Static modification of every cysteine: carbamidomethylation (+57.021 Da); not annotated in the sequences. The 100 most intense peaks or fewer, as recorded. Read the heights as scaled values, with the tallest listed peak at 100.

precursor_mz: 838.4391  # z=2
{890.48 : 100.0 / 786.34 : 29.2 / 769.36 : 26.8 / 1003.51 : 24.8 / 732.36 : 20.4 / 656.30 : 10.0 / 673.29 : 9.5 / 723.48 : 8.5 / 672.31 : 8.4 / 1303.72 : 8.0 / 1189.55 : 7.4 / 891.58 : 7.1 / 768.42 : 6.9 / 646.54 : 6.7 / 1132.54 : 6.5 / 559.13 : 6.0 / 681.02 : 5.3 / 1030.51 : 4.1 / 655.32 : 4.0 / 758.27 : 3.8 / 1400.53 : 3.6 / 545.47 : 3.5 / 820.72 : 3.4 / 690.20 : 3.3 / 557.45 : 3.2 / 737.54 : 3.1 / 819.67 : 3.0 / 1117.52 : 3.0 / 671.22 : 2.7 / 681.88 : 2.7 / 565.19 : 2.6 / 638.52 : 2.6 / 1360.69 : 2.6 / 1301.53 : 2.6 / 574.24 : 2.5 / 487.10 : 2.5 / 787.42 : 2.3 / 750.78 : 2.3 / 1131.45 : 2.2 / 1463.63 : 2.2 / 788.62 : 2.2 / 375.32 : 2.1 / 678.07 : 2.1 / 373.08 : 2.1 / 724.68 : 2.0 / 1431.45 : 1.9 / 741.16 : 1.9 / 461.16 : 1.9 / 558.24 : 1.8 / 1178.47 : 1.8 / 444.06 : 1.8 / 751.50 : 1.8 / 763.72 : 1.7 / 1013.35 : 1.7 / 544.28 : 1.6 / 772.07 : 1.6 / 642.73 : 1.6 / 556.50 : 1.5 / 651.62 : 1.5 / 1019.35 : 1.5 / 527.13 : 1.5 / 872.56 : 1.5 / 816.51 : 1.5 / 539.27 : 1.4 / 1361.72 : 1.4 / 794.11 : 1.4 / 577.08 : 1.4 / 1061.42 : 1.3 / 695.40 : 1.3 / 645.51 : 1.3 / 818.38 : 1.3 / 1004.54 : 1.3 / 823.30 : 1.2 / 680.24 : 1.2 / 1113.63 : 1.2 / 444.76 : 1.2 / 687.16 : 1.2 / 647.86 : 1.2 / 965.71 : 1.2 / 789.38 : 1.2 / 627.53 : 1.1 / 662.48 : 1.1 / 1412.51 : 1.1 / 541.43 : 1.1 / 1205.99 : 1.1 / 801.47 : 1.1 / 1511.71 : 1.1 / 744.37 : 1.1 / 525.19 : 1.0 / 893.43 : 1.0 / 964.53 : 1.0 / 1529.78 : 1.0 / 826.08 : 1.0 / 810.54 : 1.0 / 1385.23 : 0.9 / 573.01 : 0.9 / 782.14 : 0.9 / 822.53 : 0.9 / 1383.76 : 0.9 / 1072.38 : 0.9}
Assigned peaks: 375.32: y3+ +VEK | 545.47: y5+ +GL | 646.54: y6+ +T | 890.48: y8+ +PF | 1003.51: y9+ +I | 1132.54: y10+ +E | 1189.55: y11+ +G | 1303.72: y12+ +N | 1463.63: y13+ +C | 732.36: y13++ | 373.08: b3+ +VIC | 487.10: b4+ +N | 673.29: b6+ +GE | 786.34: b7+ +I | 1030.51: b9+ +PF | 1131.45: b10+ +T | 1301.53: b12+ +GL | 1400.53: b13+ +V | 723.48: y13-H2O++ | 655.32: b6-H2O+ | 656.30: b6-NH3+ | 768.42: b7-H2O+ | 769.36: b7-NH3+ | 758.27: a7+ | 787.42: b7+ M+1 | 891.58: y8+ M+1 | 1004.54: y9+ M+1
Sequence: VICNGEIPFTGLVEK, probability 99%
Mods: only the fixed ones
Formula: C75H122N18O23S
Theoretical neutral mass: 1674.8651 Da
Error: -0.9 ppm
Intensity explained: 70%
Backbone bonds with an ion: 10 of 14
Source protein: Nucleoporin-like protein (OsJ_05342, Q6YWF9)
Order not shown by the fragments: V1-I2, P8-F9, G11-L12, E14-K15

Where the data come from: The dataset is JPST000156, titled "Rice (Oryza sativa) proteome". Taxon: Oryza sativa. Sample conditions: material: undifferentiated cultured cells; extract: tryptic digest. Digestion protease: trypsin. What were the spectra measured on? LTQ Orbitrap. MS2 resolution: low (0.5 m/z tolerance).